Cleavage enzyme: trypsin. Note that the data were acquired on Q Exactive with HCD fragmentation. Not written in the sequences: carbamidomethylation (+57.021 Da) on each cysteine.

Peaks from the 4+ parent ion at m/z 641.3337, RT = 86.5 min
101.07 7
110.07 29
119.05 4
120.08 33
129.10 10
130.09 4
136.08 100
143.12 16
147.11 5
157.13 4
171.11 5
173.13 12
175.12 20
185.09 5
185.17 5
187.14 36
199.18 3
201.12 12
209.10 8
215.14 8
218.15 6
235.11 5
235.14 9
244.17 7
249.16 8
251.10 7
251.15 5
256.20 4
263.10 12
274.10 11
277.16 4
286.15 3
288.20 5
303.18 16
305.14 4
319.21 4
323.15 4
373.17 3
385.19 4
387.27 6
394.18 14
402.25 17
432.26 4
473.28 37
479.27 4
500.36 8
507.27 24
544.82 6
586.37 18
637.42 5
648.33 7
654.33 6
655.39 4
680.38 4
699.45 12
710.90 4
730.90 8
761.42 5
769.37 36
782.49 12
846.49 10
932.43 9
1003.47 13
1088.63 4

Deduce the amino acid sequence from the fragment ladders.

Neutral mass 2561.306 Da (precursor m/z 641.3337, 4+).

y series | from C-terminus | start H2O + H+ (19.018):
y1 175.12: +156.10 = R
y2 303.18: +128.06 = Q
y3 402.25: +99.07 = V
y4 473.28: +71.03 = A
y5 586.37: +113.09 = L/I
y6 699.45: +113.08 = L/I
y7 846.49: +147.04 = M(+15.99)
y 1088.63: +242.14 = possibly E + L/I, or K + N (order not shown)
Remaining mass between the last y ion and MH+: 1473.68 = an unresolved gap

From a start of one proton (1.007), the b ions read from the N-terminal end:
b2 209.10: +208.09 = possibly A + H (order not shown)
b3 323.15: +114.05 = N
b4 394.18: +71.03 = A
b5 507.27: +113.09 = L/I
b6 654.33: +147.06 = F
b7 769.37: +115.04 = D
b8 932.43: +163.06 = Y
b9 1003.47: +71.04 = A

Given the precursor mass, the b ion at 1003.47 and the y ion at 1088.63 break bonds that are 471.22 apart: an unresolved gap

Result: [gap 208.09]NALFDYA[gap 471.22][gap 242.14]M[+15.9949]LLAVQR, incomplete where a mass is shown. Each L may be isoleucine.

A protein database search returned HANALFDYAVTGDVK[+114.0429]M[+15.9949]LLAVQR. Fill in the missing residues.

208.09 Da is HA, whose residues add up to 208.096.
471.22 Da is VTGDV, whose residues add up to 471.233.
242.14 Da is K[+114.0429], whose residues add up to 242.138.
Its calculated mass is 2561.306 Da, and the precursor gives 2561.306.

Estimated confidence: 99%
Assignments:
175.12 y1
303.18 y2
402.25 y3
473.28 y4
586.37 y5
699.45 y6
846.49 y7
1088.63 y8
544.82 y8^2
680.38 y11^2
730.90 y12^2
209.10 b2
323.15 b3
394.18 b4
507.27 b5
654.33 b6
769.37 b7
385.19 b7^2
932.43 b8
1003.47 b9
286.15 y2-17
782.49 y7-64
305.14 b3-18
479.27 a5
143.12 int. AV-28
171.11 int. AV
173.13 int. VT-28
201.12 int. VT
235.11 int. YA
263.10 int. FD
274.10 int. TGD
373.17 int. VTGD
101.07 immonium Q
110.07 immonium H
120.08 immonium F
136.08 immonium Y